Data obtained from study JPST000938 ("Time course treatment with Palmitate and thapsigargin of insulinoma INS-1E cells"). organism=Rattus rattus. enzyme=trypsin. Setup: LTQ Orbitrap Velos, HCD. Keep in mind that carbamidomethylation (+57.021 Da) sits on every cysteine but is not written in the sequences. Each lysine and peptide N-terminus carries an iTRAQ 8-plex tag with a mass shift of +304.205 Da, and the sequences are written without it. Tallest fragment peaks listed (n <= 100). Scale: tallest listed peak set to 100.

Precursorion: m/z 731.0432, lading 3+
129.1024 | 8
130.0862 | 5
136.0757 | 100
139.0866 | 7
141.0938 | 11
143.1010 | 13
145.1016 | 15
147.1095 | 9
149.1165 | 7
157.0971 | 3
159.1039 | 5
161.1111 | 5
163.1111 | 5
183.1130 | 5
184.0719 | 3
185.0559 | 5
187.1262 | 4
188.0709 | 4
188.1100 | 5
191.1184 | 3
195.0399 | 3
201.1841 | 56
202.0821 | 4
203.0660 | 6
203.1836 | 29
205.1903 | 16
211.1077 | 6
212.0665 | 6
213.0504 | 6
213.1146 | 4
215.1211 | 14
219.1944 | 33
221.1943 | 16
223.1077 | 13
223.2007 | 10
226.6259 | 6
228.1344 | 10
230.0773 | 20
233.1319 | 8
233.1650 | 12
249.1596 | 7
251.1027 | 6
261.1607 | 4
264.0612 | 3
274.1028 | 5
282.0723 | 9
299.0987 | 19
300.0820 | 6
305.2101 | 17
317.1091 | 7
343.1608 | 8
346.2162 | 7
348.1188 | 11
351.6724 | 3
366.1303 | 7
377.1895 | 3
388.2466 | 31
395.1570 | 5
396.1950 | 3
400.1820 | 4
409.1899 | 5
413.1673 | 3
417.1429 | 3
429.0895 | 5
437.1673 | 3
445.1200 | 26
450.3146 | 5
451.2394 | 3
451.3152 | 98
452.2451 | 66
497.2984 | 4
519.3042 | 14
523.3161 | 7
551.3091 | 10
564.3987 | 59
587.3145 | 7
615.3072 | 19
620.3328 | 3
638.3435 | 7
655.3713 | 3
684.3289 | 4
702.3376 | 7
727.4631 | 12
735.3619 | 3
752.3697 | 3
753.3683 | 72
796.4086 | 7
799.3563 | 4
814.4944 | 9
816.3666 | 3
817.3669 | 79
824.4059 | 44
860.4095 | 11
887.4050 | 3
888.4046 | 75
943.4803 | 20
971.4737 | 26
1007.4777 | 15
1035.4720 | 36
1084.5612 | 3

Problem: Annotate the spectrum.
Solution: y1 at 451.3152 | y2 at 564.3987 | y3 at 727.4631 | y4 at 814.4944 | b1 at 452.2451 | b2 at 615.3072 | b3 at 702.3376 | b4 at 817.3669 | b5 at 888.4046 | b6 at 1035.4720 | b2-CH4SO at 551.3091 | b3-CH4SO at 638.3435 | b3-H2O at 684.3289 | b4-CH4SO at 753.3683 | b4-H2O at 799.3563 | b5-CH4SO at 824.4059 | b6-CH4SO at 971.4737 | b7-CH4SO at 1084.5612 | a2 at 587.3145 | a5 at 860.4095 | a6 at 1007.4777 | int SDA at 274.1028 | int NDS-H2O at 299.0987 | int NDS at 317.1091 | int LND at 343.1608 | int YSD-H2O at 348.1188 | int YSD at 366.1303 | int YSDA at 437.1673 | Y immonium at 136.0757 | whole tag at 305.2101

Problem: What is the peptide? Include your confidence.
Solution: M[Oxidation]YSDAFLNDSYLK
Conf.: 99%
Alternatives: n/a

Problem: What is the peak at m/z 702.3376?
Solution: m/z 702.3376 corresponds to b3, i.e. the first 3 residues (MYS), charge 1+.

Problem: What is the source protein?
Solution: Cohesin subunit SA (Stag2, A0A0G2K4D9, Rattus norvegicus), residues 318 to 330 (shared; other genes: 2).

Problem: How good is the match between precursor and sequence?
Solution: The error is -2.3 ppm, given a calculated m/z of 731.0449.

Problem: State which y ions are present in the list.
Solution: y1, y2, y3 and y4.